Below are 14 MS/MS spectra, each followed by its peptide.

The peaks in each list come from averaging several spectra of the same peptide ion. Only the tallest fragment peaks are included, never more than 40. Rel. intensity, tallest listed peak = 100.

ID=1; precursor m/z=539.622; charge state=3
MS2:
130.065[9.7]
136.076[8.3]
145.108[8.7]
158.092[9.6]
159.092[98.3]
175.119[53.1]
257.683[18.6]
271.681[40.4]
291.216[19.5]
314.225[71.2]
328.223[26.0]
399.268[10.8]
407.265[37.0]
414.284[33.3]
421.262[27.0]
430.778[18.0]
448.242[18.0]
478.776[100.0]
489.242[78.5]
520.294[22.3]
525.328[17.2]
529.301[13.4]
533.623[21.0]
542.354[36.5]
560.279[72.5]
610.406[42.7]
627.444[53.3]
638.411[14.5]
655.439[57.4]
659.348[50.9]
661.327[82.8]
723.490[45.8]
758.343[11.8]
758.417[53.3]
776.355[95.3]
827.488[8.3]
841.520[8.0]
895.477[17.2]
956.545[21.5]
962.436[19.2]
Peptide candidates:
* [iTRAQ4plex]-VNLAIWDTAGQER 99%
Modified residues: an iTRAQ 4-plex tag on the N-terminus; Monoisotopic mass: 1615.8440 Da; Bond coverage: 6 of 12; Order not shown by the fragments: V1-I5, G10-E12
Peak identities: intact tag = 145.108, y1-NH3 = 158.092, immonium W = 159.092, y1 = 175.119, y4 = 489.242, precursor-H2O+++ = 533.623, y5 = 560.279, y6 = 661.327, y7-H2O = 758.343, y7 = 776.355, y8 = 962.436

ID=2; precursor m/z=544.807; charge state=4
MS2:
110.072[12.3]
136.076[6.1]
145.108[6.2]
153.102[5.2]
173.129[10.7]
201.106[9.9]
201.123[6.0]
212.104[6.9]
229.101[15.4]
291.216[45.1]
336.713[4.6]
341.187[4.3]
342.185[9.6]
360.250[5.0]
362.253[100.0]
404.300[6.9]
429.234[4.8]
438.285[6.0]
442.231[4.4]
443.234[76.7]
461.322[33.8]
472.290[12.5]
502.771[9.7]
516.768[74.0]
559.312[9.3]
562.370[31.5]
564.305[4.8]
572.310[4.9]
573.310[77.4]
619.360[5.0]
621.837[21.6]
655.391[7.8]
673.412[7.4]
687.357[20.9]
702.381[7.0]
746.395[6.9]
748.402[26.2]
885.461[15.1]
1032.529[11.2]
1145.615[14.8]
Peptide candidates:
* [iTRAQ4plex]-VLDFEHFLPMLQTVAK[iTRAQ4plex] 99%
Modified residues: an iTRAQ 4-plex tag on the N-terminus and an iTRAQ 4-plex tag on K16; Monoisotopic mass: 2175.2006 Da; Bond coverage: 12 of 15; Order not shown by the fragments: V1-D3, L11-Q12
Peak identities: immonium H = 110.072, intact tag = 145.108, internal TV-CO = 173.129, internal PM-CO = 201.106, internal TV = 201.123, internal PM = 229.101, y1 = 291.216, y5-H2O++ = 336.713, internal LPM = 342.185, y2 = 362.253, b6++ = 443.234, y3 = 461.322, b3 = 472.290, b7++ = 516.768, y4 = 562.370, b8-H2O++ = 564.305, b8++ = 573.310, b4 = 619.360, b9++ = 621.837, b10++ = 687.357, b5 = 748.402, b6 = 885.461, b7 = 1032.529, b8 = 1145.615

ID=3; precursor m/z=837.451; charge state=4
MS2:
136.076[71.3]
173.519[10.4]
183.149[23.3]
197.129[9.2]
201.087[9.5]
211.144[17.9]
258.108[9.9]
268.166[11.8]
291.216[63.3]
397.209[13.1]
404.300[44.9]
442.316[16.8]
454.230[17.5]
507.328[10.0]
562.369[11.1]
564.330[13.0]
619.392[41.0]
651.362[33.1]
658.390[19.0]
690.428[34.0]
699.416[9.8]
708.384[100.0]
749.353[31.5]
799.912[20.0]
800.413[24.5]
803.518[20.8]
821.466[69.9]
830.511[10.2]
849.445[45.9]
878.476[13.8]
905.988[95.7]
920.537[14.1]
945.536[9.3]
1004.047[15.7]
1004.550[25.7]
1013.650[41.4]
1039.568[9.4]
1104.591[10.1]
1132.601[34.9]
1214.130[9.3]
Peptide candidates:
* [iTRAQ4plex]-TLTGTVIDSGDGVTHVIPVAEGYVIGSC[Carbamidomethyl]IK[iTRAQ4plex] 99%
Modified residues: an iTRAQ 4-plex tag on the N-terminus, carbamidomethylation on C28 and an iTRAQ 4-plex tag on K30; Monoisotopic mass: 3345.7734 Da; Bond coverage: 15 of 29; Order not shown by the fragments: T1-I7, S9-H15, P18-V19, E21-G22
Peak identities: immonium Y = 136.076, internal IP-CO = 183.149, internal PV = 197.129, internal AE = 201.087, internal IP = 211.144, internal AEG = 258.108, internal PVA = 268.166, y1 = 291.216, internal PVAE = 397.209, y2 = 404.300, internal PVAEG = 454.230, y3 = 564.330, y4 = 651.362, b6-H2O = 699.416, y5 = 708.384, b15++ = 799.912, b15++ 13C = 800.413, y6 = 821.466, b7 = 830.511, b16++ = 849.445, b17++ = 905.988, y7 = 920.537, b8 = 945.536, b19++ = 1004.047, b19++ 13C = 1004.550, b20++ = 1039.568, b22++ = 1132.601, b23++ = 1214.130

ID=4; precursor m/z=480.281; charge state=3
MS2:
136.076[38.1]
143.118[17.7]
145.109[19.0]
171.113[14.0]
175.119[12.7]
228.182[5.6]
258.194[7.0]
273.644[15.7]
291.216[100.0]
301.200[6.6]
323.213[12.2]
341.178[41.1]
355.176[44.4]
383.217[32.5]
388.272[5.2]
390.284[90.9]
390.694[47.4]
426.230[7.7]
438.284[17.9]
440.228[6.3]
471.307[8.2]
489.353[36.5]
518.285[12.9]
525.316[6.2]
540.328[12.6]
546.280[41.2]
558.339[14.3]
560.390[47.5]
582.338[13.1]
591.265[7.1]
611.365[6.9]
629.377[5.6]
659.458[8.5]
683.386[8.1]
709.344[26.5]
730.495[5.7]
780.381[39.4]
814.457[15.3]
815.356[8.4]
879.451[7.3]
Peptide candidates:
* [iTRAQ4plex]-THYYAVAVVK[iTRAQ4plex] 99%
Modified residues: an iTRAQ 4-plex tag on the N-terminus and an iTRAQ 4-plex tag on K10; Monoisotopic mass: 1437.8224 Da; Bond coverage: 8 of 9; Order not shown by the fragments: T1-H2
Peak identities: immonium Y = 136.076, internal AV-CO = 143.118, intact tag = 145.109, internal AV = 171.113, b3++ = 273.644, y1 = 291.216, b4++ = 355.176, b2 = 383.217, y2 = 390.284, b5++ = 390.694, b6++ = 440.228, y3 = 489.353, a3 = 518.285, b3 = 546.280, y4 = 560.390, y5 = 659.458, b4 = 709.344, y6 = 730.495, b5 = 780.381, b6 = 879.451

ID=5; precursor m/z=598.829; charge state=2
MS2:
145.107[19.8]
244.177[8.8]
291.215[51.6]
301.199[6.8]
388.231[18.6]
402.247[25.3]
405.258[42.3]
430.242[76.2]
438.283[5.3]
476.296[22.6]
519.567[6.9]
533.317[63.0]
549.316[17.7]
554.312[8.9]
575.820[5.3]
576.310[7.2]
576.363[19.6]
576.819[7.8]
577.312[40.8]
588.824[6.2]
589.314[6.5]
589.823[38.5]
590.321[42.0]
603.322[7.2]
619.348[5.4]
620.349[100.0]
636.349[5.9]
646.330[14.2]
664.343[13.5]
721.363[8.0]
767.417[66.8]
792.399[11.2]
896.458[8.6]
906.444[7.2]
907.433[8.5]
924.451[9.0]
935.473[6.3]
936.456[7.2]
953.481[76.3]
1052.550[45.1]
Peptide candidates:
* [iTRAQ4plex]-VGEFSGANK[iTRAQ4plex] 99%
Modified residues: an iTRAQ 4-plex tag on the N-terminus and an iTRAQ 4-plex tag on K9; Monoisotopic mass: 1195.6441 Da; Bond coverage: 8 of 8; Order not shown by the fragments: none
Peak identities: intact tag = 145.107, b1 = 244.177, y1 = 291.215, b2 = 301.199, y2-NH3 = 388.231, a3 = 402.247, y2 = 405.258, b3 = 430.242, y3 = 476.296, y4 = 533.317, a4 = 549.316, b4 = 577.312, precursor-H2O++ = 589.823, precursor-NH3++ = 590.321, y5-NH3 = 603.322, y5 = 620.349, a5 = 636.349, b5-H2O = 646.330, b5 = 664.343, b6 = 721.363, y6 = 767.417, b7 = 792.399, y7 = 896.458, b8 = 906.444, y8-H2O = 935.473, y8-NH3 = 936.456, y8 = 953.481

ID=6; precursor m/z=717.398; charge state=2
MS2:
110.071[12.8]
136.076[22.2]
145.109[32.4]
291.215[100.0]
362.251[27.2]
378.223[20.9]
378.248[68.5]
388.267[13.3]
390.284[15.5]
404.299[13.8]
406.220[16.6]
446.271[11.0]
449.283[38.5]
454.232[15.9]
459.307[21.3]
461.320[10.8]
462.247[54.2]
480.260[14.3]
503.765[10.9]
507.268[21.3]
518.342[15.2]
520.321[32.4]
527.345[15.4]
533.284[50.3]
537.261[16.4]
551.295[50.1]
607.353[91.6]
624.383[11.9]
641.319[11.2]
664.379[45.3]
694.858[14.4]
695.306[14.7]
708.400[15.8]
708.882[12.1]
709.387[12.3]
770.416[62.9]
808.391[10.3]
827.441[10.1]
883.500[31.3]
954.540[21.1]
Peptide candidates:
* [iTRAQ4plex]-YATALYSAASK[iTRAQ4plex] 99%
Modified residues: an iTRAQ 4-plex tag on the N-terminus and an iTRAQ 4-plex tag on K11; Monoisotopic mass: 1432.7806 Da; Bond coverage: 8 of 10; Order not shown by the fragments: Y1-T3
Peak identities: immonium Y = 136.076, intact tag = 145.109, y1 = 291.215, y2 = 378.248, y3 = 449.283, b3-H2O = 462.247, b3 = 480.260, y4 = 520.321, b4-H2O = 533.284, b4 = 551.295, y5 = 607.353, b5 = 664.379, precursor-NH3++ = 708.882, precursor-NH3++ 13C = 709.387, y6 = 770.416, b6 = 827.441, y7 = 883.500, y8 = 954.540

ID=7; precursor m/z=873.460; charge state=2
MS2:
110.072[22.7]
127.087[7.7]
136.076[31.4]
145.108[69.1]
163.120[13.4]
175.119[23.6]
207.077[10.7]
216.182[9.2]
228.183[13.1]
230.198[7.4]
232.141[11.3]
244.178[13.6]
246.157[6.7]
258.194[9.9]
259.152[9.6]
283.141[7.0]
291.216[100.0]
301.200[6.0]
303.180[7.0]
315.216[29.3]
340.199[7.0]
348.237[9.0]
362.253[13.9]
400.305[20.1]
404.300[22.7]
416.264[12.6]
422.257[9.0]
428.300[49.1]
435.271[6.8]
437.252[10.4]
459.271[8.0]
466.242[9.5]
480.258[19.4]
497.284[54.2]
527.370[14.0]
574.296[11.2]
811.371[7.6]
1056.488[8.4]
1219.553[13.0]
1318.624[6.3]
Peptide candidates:
* [iTRAQ4plex]-VALVYGQMNEPPGAR 99%
Modified residues: an iTRAQ 4-plex tag on the N-terminus; Monoisotopic mass: 1744.9052 Da; Bond coverage: 9 of 14; Order not shown by the fragments: G6-E10
Peak identities: immonium Y = 136.076, intact tag = 145.108, y1 = 175.119, a1 = 216.182, b1 = 244.178, y2 = 246.157, y3 = 303.180, b2 = 315.216, a3 = 400.305, b3 = 428.300, y5-NH3 = 480.258, y5 = 497.284, b4 = 527.370, y10 = 1056.488, y11 = 1219.553, y12 = 1318.624

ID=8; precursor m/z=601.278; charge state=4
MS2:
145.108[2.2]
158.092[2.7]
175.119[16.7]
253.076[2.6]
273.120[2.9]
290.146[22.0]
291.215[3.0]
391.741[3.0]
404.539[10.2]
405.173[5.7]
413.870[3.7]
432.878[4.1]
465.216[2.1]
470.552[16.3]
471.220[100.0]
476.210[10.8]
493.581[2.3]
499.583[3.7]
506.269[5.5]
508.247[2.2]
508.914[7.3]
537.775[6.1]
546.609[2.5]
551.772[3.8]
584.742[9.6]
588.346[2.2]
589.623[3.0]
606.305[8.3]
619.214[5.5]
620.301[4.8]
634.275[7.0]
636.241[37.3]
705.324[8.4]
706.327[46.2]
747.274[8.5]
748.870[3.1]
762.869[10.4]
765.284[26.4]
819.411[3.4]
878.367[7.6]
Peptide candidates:
* [iTRAQ4plex]-VHK[iTRAQ4plex]EC[Carbamidomethyl]C[Carbamidomethyl]HGDLLEC[Carbamidomethyl]ADDR 99%
Modified residues: an iTRAQ 4-plex tag on the N-terminus, an iTRAQ 4-plex tag on K3, carbamidomethylation on C5, carbamidomethylation on C6 and carbamidomethylation on C13; Monoisotopic mass: 2401.0817 Da; Bond coverage: 12 of 16; Order not shown by the fragments: V1-E4
Peak identities: intact tag = 145.108, y1-NH3 = 158.092, y1 = 175.119, y2-NH3 = 273.120, y2 = 290.146, b4++ = 391.741, y3 = 405.173, b7+++ = 413.870, b8+++ = 432.878, b9+++ = 471.220, y4 = 476.210, b10+++ = 508.914, b11+++ = 546.609, b6++ = 551.772, b12+++ = 589.623, y5-NH3 = 619.214, b7++ = 620.301, y5 = 636.241, b9++ = 706.327, y6-H2O = 747.274, b10++ = 762.869, y6 = 765.284, b11++ = 819.411, y7 = 878.367

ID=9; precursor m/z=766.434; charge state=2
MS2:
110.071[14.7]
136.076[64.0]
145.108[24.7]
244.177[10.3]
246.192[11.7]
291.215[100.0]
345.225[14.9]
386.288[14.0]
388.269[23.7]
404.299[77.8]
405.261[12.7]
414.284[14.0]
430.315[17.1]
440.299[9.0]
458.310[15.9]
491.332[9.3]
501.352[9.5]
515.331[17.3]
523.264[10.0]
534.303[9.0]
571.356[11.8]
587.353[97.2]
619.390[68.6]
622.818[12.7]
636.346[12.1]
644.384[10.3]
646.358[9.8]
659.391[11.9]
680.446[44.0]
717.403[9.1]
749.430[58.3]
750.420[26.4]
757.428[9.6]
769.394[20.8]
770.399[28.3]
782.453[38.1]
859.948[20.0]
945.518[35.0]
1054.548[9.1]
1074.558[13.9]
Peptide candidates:
* [iTRAQ4plex]-VTIEYYSQLK[iTRAQ4plex] 99%
Modified residues: an iTRAQ 4-plex tag on the N-terminus and an iTRAQ 4-plex tag on K10; Monoisotopic mass: 1530.8537 Da; Bond coverage: 8 of 9; Order not shown by the fragments: S7-Q8
Peak identities: immonium Y = 136.076, intact tag = 145.108, b1 = 244.177, y1 = 291.215, b2 = 345.225, y2-H2O = 386.288, y2 = 404.299, a3 = 430.315, b3-H2O = 440.299, b3 = 458.310, y3-NH3 = 515.331, b4 = 587.353, y4 = 619.390, b5 = 750.420, precursor-H2O++ = 757.428, y5 = 782.453, y6 = 945.518, y7 = 1074.558

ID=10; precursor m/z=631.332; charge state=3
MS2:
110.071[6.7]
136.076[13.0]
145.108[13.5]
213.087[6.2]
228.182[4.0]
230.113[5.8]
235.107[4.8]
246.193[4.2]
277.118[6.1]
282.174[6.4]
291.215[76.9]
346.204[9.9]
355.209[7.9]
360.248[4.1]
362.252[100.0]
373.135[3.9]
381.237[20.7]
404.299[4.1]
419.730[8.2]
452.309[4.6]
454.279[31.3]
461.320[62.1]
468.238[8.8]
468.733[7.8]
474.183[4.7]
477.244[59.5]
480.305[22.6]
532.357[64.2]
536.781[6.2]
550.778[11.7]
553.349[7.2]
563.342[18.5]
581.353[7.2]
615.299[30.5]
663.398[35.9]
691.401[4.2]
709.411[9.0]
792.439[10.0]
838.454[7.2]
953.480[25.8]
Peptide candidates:
* [iTRAQ4plex]-VHVTQEDFEMAVAK[iTRAQ4plex] 99%
Modified residues: an iTRAQ 4-plex tag on the N-terminus and an iTRAQ 4-plex tag on K14; Monoisotopic mass: 1890.9753 Da; Bond coverage: 12 of 13; Order not shown by the fragments: V1-H2
Peak identities: immonium H = 110.071, intact tag = 145.108, internal TQ = 230.113, internal FE = 277.118, b4-H2O++ = 282.174, y1 = 291.215, b5-H2O++ = 346.204, b5++ = 355.209, y2 = 362.252, internal QED = 373.135, b2 = 381.237, b6++ = 419.730, a3 = 452.309, y3 = 461.320, b7-H2O++ = 468.238, b7-NH3++ = 468.733, internal TQED = 474.183, b7++ = 477.244, b3 = 480.305, y4 = 532.357, b8++ = 550.778, b4-H2O = 563.342, b4 = 581.353, b9++ = 615.299, y5 = 663.398, b5-H2O = 691.401, b5 = 709.411, y6 = 792.439, b6 = 838.454, b7 = 953.480

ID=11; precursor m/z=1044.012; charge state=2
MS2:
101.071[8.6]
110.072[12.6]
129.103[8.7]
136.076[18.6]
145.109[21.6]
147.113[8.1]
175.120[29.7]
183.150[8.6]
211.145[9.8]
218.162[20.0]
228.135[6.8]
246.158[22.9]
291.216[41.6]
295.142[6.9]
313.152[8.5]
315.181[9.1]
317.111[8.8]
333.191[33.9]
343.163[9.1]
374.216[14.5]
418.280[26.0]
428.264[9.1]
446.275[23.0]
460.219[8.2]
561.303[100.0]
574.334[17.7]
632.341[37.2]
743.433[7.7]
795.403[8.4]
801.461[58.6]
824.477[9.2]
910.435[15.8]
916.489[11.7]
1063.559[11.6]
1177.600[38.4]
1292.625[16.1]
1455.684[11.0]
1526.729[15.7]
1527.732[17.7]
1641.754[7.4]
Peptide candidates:
* [iTRAQ4plex]-TSIDAYDNFDNISLAQR 99%
Modified residues: an iTRAQ 4-plex tag on the N-terminus; Monoisotopic mass: 2086.0089 Da; Bond coverage: 13 of 16; Order not shown by the fragments: N11-I12, S13-L14, A15-Q16
Peak identities: immonium Q = 101.071, immonium Y = 136.076, intact tag = 145.109, y1 = 175.120, a1 = 218.162, internal NI = 228.135, b1 = 246.158, b2-H2O = 315.181, b2 = 333.191, internal DNI = 343.163, y3 = 374.216, a3 = 418.280, b3-H2O = 428.264, b3 = 446.275, b4 = 561.303, y5 = 574.334, b5 = 632.341, b6 = 795.403, y7 = 801.461, b7 = 910.435, y8 = 916.489, y9 = 1063.559, y10 = 1177.600, y11 = 1292.625, y12 = 1455.684, y13 = 1526.729, y13 13C = 1527.732, y14 = 1641.754

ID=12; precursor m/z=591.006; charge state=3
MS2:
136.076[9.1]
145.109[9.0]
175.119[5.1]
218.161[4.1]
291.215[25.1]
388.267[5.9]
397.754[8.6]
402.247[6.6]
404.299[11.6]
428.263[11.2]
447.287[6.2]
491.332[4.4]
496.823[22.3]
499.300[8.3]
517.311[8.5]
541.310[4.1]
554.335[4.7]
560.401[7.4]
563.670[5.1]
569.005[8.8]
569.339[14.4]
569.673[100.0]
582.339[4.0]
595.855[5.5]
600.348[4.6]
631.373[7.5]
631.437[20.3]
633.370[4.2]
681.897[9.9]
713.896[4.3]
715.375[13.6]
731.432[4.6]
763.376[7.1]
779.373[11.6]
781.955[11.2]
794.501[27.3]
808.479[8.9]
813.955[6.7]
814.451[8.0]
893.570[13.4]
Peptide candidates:
* [iTRAQ4plex]-TVTAM[Oxidation]DVVYALK[iTRAQ4plex]R 99%
Modified residues: an iTRAQ 4-plex tag on the N-terminus, oxidation on M5 and an iTRAQ 4-plex tag on K12; Monoisotopic mass: 1769.9953 Da; Bond coverage: 9 of 12; Order not shown by the fragments: T1-V2, T3-A4, L11-K12
Peak identities: immonium Y = 136.076, intact tag = 145.109, y1 = 175.119, a1 = 218.161, y5++ = 397.754, b3-H2O = 428.263, y6++ = 447.287, y7++ = 496.823, b4-H2O = 499.300, b4 = 517.311, y8++ = 554.335, y3 = 560.401, precursor-CH4SO+++ = 569.673, b5-CH4SO = 600.348, y4 = 631.437, y11-CH4SO++ = 681.897, y11++ = 713.896, b6-CH4SO = 715.375, b6 = 779.373, y5 = 794.501, b7-CH4SO = 814.451, y6 = 893.570

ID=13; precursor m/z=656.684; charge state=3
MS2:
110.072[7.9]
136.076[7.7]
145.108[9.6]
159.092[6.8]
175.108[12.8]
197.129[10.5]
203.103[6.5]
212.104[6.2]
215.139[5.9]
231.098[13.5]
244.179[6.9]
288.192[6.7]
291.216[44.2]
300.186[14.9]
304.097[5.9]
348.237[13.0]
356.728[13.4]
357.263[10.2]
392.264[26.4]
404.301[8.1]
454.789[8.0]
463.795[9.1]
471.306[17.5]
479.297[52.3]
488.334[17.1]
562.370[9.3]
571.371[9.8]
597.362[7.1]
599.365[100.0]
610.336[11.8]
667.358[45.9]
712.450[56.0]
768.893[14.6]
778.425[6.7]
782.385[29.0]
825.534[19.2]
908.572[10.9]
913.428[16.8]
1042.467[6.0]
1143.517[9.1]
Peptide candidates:
* [iTRAQ4plex]-VINQILTEMDGMSTK[iTRAQ4plex] 99%
Modified residues: an iTRAQ 4-plex tag on the N-terminus and an iTRAQ 4-plex tag on K15; Monoisotopic mass: 1967.0311 Da; Bond coverage: 14 of 14; Order not shown by the fragments: none
Peak identities: intact tag = 145.108, internal LT-H2O = 197.129, internal TE-CO = 203.103, internal LT = 215.139, internal TE = 231.098, b1 = 244.179, y1 = 291.216, internal MDG = 304.097, b2 = 357.263, y2 = 392.264, b3 = 471.306, y3 = 479.297, a4 = 571.371, b4 = 599.365, y4 = 610.336, y5 = 667.358, b5 = 712.450, y6 = 782.385, b6 = 825.534, b7-H2O = 908.572, y7 = 913.428, y8 = 1042.467, y9 = 1143.517

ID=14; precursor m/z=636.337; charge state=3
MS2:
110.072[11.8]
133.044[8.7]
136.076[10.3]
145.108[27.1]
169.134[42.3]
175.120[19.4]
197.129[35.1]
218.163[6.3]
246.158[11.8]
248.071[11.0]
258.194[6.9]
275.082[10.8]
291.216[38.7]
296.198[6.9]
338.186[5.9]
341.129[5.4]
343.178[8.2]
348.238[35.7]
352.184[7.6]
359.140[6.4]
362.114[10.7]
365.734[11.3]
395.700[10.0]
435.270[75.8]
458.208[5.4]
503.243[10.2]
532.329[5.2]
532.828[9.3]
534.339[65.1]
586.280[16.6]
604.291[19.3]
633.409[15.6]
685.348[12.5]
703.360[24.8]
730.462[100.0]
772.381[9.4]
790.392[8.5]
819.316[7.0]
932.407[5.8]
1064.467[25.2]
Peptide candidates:
* [iTRAQ4plex]-TPC[Carbamidomethyl]TVSC[Carbamidomethyl]NIPVVSGK[iTRAQ4plex] 99%
Modified residues: an iTRAQ 4-plex tag on the N-terminus, carbamidomethylation on C3, carbamidomethylation on C7 and an iTRAQ 4-plex tag on K15; Monoisotopic mass: 1905.9896 Da; Bond coverage: 12 of 14; Order not shown by the fragments: P2-C3, C7-N8
Peak identities: immonium C(cam) = 133.044, intact tag = 145.108, internal PV-CO = 169.134, internal PV = 197.129, a1 = 218.163, b1 = 246.158, internal SC[Carbamidomethyl] = 248.071, internal C[Carbamidomethyl]N = 275.082, y1 = 291.216, internal PVV = 296.198, internal PC[Carbamidomethyl]T-H2O = 341.129, y2 = 348.238, internal PC[Carbamidomethyl]T = 359.140, internal SC[Carbamidomethyl]N = 362.114, y6++ = 365.734, y3 = 435.270, internal PC[Carbamidomethyl]TV = 458.208, b3 = 503.243, y4 = 534.339, b4-H2O = 586.280, b4 = 604.291, y5 = 633.409, b5-H2O = 685.348, b5 = 703.360, y6 = 730.462, b6-H2O = 772.381, b6 = 790.392, b7-H2O = 932.407, b8 = 1064.467

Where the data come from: Organism(s): Plasmodium falciparum. Ions fragmented via HCD.